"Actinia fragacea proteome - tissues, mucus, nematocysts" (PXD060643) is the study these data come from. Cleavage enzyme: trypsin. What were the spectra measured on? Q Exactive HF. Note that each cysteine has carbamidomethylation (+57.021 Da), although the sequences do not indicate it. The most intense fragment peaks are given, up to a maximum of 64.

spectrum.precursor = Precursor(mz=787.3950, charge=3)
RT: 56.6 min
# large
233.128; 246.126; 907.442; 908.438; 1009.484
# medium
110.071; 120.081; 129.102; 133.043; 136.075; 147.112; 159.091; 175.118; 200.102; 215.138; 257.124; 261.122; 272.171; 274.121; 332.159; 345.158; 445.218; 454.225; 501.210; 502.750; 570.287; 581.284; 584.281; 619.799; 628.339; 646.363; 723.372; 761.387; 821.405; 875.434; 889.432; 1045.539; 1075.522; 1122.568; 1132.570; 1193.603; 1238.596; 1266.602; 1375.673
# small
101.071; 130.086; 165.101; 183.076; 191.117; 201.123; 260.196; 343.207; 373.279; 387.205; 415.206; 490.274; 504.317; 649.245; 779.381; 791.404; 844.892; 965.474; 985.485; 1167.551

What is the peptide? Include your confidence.
CIAVHPTQPYALTSSDDMLIK
Probability: 0.99
Alternatives: none found

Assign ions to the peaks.
101.071 imm Q; 110.071 imm H; 129.102 y1-H2O; 130.086 y1-NH3; 133.043 a1; 136.075 imm Y; 147.112 y1; 215.138 internal LT; 233.128 internal PY-CO; 246.126 a2; 260.196 y2; 261.122 internal PY; 274.121 b2; 332.159 internal PYA; 345.158 b3; 373.279 y3; 445.218 b8-H2O 2+; 454.225 b8 2+; 502.750 b9 2+; 504.317 y4; 581.284 b5; 584.281 b10 2+; 619.799 b11 2+; 779.381 b7; 821.405 y7; 889.432 b8-H2O; 907.442 b8; 908.438 y8; 1009.484 y9; 1122.568 y10; 1167.551 b10; 1193.603 y11; 1238.596 b11

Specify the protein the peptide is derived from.
Coatomer subunit beta' (LOC116298777, A0A6P8I3Q1, Actinia tenebrosa), residues 104 to 124.

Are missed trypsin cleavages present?
It has none.

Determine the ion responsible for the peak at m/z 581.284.
The ion b5 gives the peak at m/z 581.284; it corresponds to the first 5 residues (CIAVH), charge 1+.